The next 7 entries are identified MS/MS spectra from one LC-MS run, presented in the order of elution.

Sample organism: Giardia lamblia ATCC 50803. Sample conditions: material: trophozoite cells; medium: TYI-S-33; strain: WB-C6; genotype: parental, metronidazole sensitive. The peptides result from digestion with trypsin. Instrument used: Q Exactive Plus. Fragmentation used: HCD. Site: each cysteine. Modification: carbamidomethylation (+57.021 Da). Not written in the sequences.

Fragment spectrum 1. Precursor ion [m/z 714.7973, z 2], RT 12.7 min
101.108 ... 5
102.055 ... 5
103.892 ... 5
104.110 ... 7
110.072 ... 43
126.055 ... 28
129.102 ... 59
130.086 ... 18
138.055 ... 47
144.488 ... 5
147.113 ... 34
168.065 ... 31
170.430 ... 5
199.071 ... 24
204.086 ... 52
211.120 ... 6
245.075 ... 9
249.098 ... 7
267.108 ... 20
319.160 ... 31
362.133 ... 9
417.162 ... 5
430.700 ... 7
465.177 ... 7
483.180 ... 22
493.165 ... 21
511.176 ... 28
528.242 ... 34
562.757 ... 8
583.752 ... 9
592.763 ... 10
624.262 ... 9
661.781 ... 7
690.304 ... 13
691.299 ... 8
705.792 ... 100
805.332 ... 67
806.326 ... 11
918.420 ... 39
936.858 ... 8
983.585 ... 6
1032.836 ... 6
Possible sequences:
- EDEHIDNQEGDK: 99%
Calculated mass: 1427.5801 Da | Explained intensity: 67% | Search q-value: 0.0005 | Protein match: Signal peptide peptidase (GL50803_008429, A8B652) | Position in protein: 340-351
Fragment annotation: [(705.792, "precursor-H2O 2+"), (805.332, "y7"), (129.102, "y1-H2O"), (110.072, "imm(H)"), (918.420, "y8"), (147.113, "y1"), (528.242, "y9 2+"), (319.160, "y3"), (511.176, "b4"), (483.180, "a4"), (493.165, "b4-H2O"), (267.108, "internal-EH"), (130.086, "y1-NH3"), (690.304, "y6"), (592.763, "y10 2+"), (624.262, "b5"), (583.752, "y10-H2O 2+"), (245.075, "b2"), (249.098, "internal-EH-H2O"), (102.055, "a1"), (101.108, "imm(K)")]

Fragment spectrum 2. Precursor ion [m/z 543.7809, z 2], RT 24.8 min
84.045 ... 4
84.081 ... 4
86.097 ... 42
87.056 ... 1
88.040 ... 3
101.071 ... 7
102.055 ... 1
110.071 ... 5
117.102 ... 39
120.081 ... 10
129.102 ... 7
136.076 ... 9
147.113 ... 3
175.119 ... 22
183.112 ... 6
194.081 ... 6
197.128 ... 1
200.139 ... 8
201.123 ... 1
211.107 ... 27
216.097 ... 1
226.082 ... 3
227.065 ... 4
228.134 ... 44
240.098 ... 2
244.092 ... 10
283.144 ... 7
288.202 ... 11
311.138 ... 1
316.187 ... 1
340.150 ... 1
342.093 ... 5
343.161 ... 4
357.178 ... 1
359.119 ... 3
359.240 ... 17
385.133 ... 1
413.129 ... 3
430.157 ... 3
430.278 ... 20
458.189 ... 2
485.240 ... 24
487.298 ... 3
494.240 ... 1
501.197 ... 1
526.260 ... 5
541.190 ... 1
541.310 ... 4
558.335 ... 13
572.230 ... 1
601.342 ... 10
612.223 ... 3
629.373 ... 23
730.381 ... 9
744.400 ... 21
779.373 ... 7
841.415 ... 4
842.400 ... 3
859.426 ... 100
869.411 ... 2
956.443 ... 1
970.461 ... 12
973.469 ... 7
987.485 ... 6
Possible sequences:
- VQDDAQAAIR: 99%
Calculated mass: 1085.5465 Da | Explained intensity: 71% | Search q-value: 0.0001 | Protein match: Uncharacterized protein (GL50803_0024537, A8BML6) | Position in protein: 200-209
Fragment annotation: [(859.426, "y8"), (228.134, "b2"), (86.097, "imm(L/I)"), (211.107, "b2-NH3"), (485.240, "y9-H2O 2+"), (629.373, "y6"), (175.119, "y1"), (744.400, "y7"), (430.278, "y4"), (359.240, "y3"), (558.335, "y5"), (970.461, "y9-NH3"), (288.202, "y2"), (244.092, "internal-QD"), (200.139, "a2"), (101.071, "imm(Q)"), (987.485, "y9"), (541.310, "y5-NH3"), (84.045, "imm(Q-NH3)"), (841.415, "y8-H2O"), (343.161, "b3"), (88.040, "imm(D)"), (430.157, "internal-QDDA"), (842.400, "y8-NH3"), (359.119, "internal-QDD"), (458.189, "b4"), (216.097, "internal-QD-CO")]

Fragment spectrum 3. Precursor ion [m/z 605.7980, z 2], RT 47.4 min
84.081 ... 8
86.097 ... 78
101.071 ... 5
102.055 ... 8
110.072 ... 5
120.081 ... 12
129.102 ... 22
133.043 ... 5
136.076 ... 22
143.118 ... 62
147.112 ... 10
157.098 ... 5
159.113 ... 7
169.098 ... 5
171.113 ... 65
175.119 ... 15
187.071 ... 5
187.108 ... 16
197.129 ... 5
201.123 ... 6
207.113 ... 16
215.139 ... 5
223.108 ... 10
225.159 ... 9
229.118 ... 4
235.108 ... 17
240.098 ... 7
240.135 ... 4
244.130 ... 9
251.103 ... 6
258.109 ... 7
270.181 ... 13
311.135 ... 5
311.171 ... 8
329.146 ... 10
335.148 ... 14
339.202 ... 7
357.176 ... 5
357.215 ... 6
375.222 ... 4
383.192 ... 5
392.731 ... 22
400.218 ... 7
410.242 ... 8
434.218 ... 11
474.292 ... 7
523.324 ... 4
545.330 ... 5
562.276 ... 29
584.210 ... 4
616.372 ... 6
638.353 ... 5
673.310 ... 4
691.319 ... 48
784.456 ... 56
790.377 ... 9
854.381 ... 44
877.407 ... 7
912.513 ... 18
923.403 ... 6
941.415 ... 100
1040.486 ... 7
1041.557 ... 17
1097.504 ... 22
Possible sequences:
- LGVSYEQVCR: 99%
Calculated mass: 1209.5812 Da | Explained intensity: 68% | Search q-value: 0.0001 | Protein match: FAD-dependent glycerol-3-phosphate dehydrogenase (GL50803_0016125, A8BBJ1) | Position in protein: 510-519
Fragment annotation: [(941.415, "y7"), (86.097, "imm(L/I)"), (171.113, "b2"), (143.118, "a2"), (691.319, "y5"), (854.381, "y6"), (562.276, "y4"), (1097.504, "y9"), (136.076, "imm(Y)"), (129.102, "internal-GV-CO"), (187.108, "internal-VS"), (175.119, "y1"), (335.148, "y2"), (270.181, "b3"), (434.218, "y3"), (223.108, "internal-SY-CO"), (244.130, "internal-GVS"), (102.055, "imm(E)"), (1040.486, "y8"), (240.098, "internal-EQ-H2O"), (159.113, "internal-VS-CO"), (339.202, "b4-H2O"), (258.109, "internal-EQ"), (251.103, "internal-SY"), (923.403, "y7-H2O"), (357.215, "b4"), (157.098, "internal-GV"), (169.098, "internal-VS-H2O"), (101.071, "imm(Q)"), (357.176, "internal-EQV"), (133.043, "imm(C(cam))"), (673.310, "y5-H2O")]

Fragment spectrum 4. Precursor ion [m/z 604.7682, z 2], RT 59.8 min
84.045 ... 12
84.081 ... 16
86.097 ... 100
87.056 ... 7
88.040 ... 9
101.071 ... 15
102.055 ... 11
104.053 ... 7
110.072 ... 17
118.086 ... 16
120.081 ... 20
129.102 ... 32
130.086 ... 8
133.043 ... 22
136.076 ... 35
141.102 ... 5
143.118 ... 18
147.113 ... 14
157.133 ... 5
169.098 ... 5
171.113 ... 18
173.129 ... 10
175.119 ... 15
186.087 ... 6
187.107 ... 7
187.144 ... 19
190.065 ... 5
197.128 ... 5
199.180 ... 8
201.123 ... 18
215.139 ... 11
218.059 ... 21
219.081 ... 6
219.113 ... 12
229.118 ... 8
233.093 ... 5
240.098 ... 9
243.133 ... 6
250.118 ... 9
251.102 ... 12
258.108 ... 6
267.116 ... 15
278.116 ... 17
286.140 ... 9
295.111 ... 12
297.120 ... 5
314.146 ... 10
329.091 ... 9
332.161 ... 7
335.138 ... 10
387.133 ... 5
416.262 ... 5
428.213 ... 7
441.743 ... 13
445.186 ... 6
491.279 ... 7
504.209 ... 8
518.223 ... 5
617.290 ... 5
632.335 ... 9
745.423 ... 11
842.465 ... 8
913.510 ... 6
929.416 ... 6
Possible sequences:
- VADSMIEQGCV: 99%
Calculated mass: 1207.5213 Da | Explained intensity: 38% | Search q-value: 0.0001
Fragment annotation: [(86.097, "imm(L/I)"), (133.043, "imm(C(cam))"), (171.113, "b2"), (143.118, "a2"), (278.116, "y2"), (118.086, "y1"), (101.071, "imm(Q)"), (84.045, "imm(E-H2O)"), (102.055, "imm(E)"), (335.138, "y3"), (286.140, "b3"), (88.040, "imm(D)"), (504.209, "b5"), (428.213, "internal-IEQG"), (104.053, "imm(M)"), (332.161, "internal-SMI"), (445.186, "y4-H2O"), (617.290, "b6")]

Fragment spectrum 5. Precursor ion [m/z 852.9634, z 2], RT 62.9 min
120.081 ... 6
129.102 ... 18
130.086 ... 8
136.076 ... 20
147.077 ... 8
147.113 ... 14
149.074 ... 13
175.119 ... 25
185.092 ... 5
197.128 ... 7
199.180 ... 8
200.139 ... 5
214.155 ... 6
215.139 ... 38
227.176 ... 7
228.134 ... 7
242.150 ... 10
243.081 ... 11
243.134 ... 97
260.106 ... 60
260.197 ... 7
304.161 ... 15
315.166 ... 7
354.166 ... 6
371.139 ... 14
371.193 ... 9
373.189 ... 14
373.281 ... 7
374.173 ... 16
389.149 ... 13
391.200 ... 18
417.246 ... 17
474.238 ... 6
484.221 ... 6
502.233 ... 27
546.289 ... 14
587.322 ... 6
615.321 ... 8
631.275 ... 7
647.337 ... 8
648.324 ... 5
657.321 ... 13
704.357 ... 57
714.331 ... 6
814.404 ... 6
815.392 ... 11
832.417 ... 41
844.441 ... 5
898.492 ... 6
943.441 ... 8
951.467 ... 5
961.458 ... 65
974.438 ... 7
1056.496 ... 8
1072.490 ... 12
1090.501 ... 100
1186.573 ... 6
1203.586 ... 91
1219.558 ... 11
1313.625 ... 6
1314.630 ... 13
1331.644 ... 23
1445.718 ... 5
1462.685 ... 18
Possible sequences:
- KGQLEQDEAGYILLK: 90%
Calculated mass: 1703.9094 Da | Explained intensity: 10% | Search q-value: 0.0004 | Protein match: Thioredoxin reductase (GL50803_009827, E2RU27) | Position in protein: 252-266
Fragment annotation: [(136.076, "imm(Y)"), (129.102, "y1-H2O"), (147.113, "y1"), (1314.630, "b12-H2O"), (1219.558, "b11"), (1056.496, "b10"), (130.086, "y1-NH3"), (260.197, "y2"), (373.281, "y3"), (1445.718, "b13"), (844.441, "precursor-NH3 2+")]

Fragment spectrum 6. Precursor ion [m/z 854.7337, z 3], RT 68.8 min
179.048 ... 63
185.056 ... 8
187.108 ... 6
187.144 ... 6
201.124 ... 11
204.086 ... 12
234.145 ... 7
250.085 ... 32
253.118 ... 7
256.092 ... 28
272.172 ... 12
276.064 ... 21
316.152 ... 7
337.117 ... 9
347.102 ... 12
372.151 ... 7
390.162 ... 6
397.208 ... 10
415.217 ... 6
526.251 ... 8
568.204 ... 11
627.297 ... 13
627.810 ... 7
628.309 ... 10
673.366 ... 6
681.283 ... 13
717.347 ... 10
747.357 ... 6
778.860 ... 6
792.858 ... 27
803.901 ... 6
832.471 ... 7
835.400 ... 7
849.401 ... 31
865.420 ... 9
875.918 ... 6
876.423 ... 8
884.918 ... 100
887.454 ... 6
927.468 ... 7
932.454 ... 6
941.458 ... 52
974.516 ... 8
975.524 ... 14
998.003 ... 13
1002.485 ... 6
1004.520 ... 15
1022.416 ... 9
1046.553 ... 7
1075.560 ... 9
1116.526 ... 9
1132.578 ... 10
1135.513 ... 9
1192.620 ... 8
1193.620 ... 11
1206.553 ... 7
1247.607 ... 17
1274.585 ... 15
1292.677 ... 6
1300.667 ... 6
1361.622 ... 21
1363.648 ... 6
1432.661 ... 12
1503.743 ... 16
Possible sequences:
- ISAHSVSQVDRDECIAILSGSSAC: 90%
Calculated mass: 2561.1850 Da | Explained intensity: 45% | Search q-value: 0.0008 | Protein match: Kinase, NEK (GL50803_0011390, A8BH18) | Position in protein: 754-777
Fragment annotation: [(884.918, "b16 2+"), (179.048, "y1"), (941.458, "b17 2+"), (250.085, "y2"), (849.401, "b15 2+"), (792.858, "b14 2+"), (998.003, "b18 2+"), (681.283, "y7"), (568.204, "y6"), (201.124, "b2"), (337.117, "y3"), (876.423, "b16-H2O 2+ isotope"), (187.108, "internal-SV"), (932.454, "b17-H2O 2+"), (875.918, "b16-H2O 2+")]

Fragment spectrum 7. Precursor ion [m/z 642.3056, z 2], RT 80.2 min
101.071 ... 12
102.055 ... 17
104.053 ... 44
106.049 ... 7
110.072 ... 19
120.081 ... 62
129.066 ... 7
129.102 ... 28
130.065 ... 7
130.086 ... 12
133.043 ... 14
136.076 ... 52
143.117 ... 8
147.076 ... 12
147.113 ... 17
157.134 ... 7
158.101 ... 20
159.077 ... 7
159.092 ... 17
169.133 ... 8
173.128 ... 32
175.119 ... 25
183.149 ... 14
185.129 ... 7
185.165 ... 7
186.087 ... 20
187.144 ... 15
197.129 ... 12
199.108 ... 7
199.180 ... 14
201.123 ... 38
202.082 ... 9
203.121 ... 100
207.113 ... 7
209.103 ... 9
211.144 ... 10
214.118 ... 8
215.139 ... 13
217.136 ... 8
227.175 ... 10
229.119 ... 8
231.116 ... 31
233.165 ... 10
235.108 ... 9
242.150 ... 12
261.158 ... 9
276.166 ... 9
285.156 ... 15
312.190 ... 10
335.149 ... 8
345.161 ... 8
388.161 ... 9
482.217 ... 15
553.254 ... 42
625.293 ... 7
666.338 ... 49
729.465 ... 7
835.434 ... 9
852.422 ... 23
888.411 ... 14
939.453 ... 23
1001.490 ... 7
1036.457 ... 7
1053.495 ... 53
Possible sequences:
- MVNSWLAFCR: 99%
Calculated mass: 1282.5951 Da | Explained intensity: 49% | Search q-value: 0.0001
Fragment annotation: [(203.121, "a2"), (120.081, "imm(F)"), (1053.495, "y8"), (666.338, "y5"), (104.053, "imm(M)"), (553.254, "y4"), (231.116, "b2"), (175.119, "y1"), (852.422, "y6"), (939.453, "y7"), (159.092, "imm(W)"), (482.217, "y3"), (133.043, "imm(C(cam))"), (202.082, "internal-NS"), (388.161, "internal-NSW"), (335.149, "y2"), (345.161, "b3"), (214.118, "internal-VN"), (157.134, "internal-LA-CO"), (1036.457, "y8-NH3"), (185.129, "internal-LA")]